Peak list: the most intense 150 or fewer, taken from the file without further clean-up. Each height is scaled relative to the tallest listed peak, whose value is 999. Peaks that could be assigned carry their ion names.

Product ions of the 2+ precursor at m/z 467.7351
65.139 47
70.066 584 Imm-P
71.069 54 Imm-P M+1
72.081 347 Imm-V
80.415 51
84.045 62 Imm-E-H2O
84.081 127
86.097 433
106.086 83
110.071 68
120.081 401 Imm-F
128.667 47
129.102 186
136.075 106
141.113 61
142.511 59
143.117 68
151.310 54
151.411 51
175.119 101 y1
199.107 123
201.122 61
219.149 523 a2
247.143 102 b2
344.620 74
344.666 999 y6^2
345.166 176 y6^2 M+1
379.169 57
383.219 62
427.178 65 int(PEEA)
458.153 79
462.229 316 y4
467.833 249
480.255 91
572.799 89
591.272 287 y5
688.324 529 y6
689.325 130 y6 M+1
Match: FVPEEASR 0.99
Mods: none; Monoisotopic mass: 933.4556 Da; Error: +0.1 ppm; Explained intensity: 67%; Bond coverage: 4 of 7; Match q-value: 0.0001; Measured neutral mass: 933.456 Da; Order not fixed by the main ion series: F1-V2, E5-S7

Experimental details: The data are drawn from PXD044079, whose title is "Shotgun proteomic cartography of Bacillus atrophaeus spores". The material is from Bacillus atrophaeus ATCC 9372. Sample conditions: strain: ATCC 9372; material: spores; extract: SDS-PAGE single band, trypsin digest. The protease used was trypsin. Recorded on Q Exactive HF.